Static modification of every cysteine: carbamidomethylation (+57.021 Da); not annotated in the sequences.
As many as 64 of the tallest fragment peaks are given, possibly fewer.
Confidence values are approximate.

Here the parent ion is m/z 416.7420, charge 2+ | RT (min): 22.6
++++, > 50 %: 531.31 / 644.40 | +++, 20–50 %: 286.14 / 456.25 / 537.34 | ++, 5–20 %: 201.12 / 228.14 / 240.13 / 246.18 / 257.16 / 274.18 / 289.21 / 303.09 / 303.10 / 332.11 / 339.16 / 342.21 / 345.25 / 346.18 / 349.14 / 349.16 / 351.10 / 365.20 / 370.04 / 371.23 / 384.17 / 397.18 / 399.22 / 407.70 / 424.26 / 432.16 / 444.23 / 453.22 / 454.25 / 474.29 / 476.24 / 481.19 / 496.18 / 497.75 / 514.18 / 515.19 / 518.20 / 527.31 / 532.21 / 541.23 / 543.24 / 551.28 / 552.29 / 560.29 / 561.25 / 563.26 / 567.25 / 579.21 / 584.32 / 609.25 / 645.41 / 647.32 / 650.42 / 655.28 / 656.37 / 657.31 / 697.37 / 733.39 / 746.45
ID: STIGEVVK
Chance of being right: 0.99
Alternative assignments: -
Molecular formula: C36H65N9O13
Theoretical neutral mass: 831.4702 Da
Precursor mass error: -0.9 ppm
Matched intensity: 36%
Protein match: Aminopeptidase (CCNA_02933, A0A0H3CBT6)
Organism: Caulobacter vibrioides
Residues whose order the peaks leave open: S1-T2, V7-K8
Peak annotations:
531.31 y5
644.40 y6
286.14 internal-GEV
399.22 internal-IGEV
474.29 y4
246.18 y2
345.25 y3
274.18 a3

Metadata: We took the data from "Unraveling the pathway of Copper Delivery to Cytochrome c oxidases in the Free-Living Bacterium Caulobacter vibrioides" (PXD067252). The sample is from Caulobacter vibrioides NA1000. Sample conditions: strain: NA1000; material: whole cells. Proteolytic enzyme: trypsin. Acquisition was done on timsTOF Pro.